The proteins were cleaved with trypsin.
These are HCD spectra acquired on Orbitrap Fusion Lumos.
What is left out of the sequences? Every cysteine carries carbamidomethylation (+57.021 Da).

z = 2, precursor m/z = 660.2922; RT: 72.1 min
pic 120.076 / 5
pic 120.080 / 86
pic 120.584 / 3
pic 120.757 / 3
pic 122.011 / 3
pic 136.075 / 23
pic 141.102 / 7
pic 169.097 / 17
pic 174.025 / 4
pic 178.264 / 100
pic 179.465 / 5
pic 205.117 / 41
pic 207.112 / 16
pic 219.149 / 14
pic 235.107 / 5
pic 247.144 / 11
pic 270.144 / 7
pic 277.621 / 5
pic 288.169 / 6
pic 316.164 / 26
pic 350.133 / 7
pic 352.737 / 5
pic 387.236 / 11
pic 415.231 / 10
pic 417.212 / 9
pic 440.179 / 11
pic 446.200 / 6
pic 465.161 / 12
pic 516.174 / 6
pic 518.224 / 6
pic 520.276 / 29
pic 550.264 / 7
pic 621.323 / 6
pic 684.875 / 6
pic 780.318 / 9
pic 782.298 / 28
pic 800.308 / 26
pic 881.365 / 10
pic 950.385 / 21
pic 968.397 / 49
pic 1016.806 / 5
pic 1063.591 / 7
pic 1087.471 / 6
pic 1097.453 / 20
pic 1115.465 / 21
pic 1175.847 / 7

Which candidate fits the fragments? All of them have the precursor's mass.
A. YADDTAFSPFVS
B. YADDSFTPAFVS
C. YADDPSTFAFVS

B
Ion types: b and y; matched: 6 for A, 9 for B and 6 for C.

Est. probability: 99%
Annotation:
imm F: 120.08
imm Y: 136.08
internal PA-28: 141.10
internal PA: 169.10
y2: 205.12
a2: 207.11
internal FV-28: 219.15
b2: 235.11
internal FV: 247.14
internal TPA: 270.14
internal PAF: 316.16
b3: 350.13
internal PAFV: 415.23
internal FTPA: 417.21
b4: 465.16
y5: 520.28
y6: 621.32
b7-18: 782.30
b7: 800.31
b9-18: 950.39
b9: 968.40
a10: 1087.47
b10-18: 1097.45
b10: 1115.47